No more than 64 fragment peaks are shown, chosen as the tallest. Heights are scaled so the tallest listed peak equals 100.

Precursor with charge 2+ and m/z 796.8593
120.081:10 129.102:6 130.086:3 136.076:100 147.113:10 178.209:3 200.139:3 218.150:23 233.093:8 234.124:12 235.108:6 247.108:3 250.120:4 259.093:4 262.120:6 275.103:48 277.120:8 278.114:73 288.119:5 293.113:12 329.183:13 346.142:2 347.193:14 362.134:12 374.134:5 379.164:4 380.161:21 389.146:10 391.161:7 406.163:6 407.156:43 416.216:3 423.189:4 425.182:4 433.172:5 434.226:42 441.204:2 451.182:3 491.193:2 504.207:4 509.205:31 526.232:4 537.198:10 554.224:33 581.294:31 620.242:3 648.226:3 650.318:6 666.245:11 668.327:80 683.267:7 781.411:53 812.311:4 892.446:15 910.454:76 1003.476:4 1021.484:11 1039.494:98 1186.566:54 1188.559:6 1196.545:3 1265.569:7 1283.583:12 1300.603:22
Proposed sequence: (+42.01)-SYNFEELSFSEAK
Confidence in the match: 99%
Modified residues: acetylation on the N-terminus; Elemental formula: C72H101N15O26; Calculated mass: 1591.7042 Da; Intensity explained: 89%; Backbone bonds with an ion: 11 of 12; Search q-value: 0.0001
Ion assignments:
120.081 10 imm F
129.102 6 y1-H2O
130.086 3 y1-NH3
136.076 100 imm Y
147.113 10 y1
178.209 3 none
200.139 3 y2-H2O
218.150 23 y2
233.093 8 none
234.124 12 internal NF-CO
235.108 6 internal SF
247.108 3 none
250.120 4 internal YN-CO
259.093 4 internal EE
262.120 6 internal NF
275.103 48 b2-H2O
277.120 8 internal FE
278.114 73 internal YN
288.119 5 internal SEA
293.113 12 b2
329.183 13 y3-H2O
346.142 2 none
347.193 14 y3
362.134 12 none
374.134 5 none
379.164 4 a3
380.161 21 none
389.146 10 b3-H2O
391.161 7 internal NFE
406.163 6 internal FEE
407.156 43 b3
416.216 3 y4-H2O
423.189 4 none
425.182 4 internal YNF
433.172 5 none
434.226 42 y4
441.204 2 none
451.182 3 internal SFSE
491.193 2 none
504.207 4 none
509.205 31 none
526.232 4 a4
537.198 10 b4-NH3
554.224 33 b4
581.294 31 y5
620.242 3 none
648.226 3 none
650.318 6 y6-H2O
666.245 11 b5-NH3
668.327 80 y6
683.267 7 b5
781.411 53 y7
812.311 4 b6
892.446 15 y8-H2O
910.454 76 y8
1003.476 4 none
1021.484 11 y9-H2O
1039.494 98 y9
1186.566 54 y10
1188.559 6 none
1196.545 3 none
1265.569 7 none
1283.583 12 y11-NH3
1300.603 22 y11

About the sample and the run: Species listed for the study: Spodoptera frugiperda and Trichoplusia ni. The enzyme used for digestion was trypsin. Peaks come from MaxQuant's processed lists, in which most multiply charged fragments are given as 1+.